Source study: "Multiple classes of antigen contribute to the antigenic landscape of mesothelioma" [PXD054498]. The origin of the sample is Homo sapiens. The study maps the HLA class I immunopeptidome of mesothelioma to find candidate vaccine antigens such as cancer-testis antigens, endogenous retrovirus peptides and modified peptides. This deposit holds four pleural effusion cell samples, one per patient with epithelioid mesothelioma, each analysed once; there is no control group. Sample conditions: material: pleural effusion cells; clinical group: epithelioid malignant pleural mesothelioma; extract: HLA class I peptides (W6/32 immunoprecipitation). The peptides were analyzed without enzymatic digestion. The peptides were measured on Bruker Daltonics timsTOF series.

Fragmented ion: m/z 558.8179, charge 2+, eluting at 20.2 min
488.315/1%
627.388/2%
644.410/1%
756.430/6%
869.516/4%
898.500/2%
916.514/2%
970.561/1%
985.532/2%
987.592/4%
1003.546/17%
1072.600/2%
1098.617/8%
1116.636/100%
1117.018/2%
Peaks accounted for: {"y4+": 488.315, "y5-NH3+": 627.388, "y5+": 644.410, "y6-NH3+": 756.430, "y7-NH3+": 869.516, "b7+": 898.500, "y8-NH3+": 970.561, "b8+": 985.532, "y8+": 987.592, "parent+": 1116.636}
Best candidate: ETIERLRSL
Posterior probability: 0.99
Explained intensity: 80%
Cleavages seen: 5 of 8
Protein: TBC1 domain family member 10A (TBC1D10A, Q9BXI6)
Position in protein: 329-337
Observed mass: 1115.621 Da
Stretches of unproven order: T2-E4, L6-R7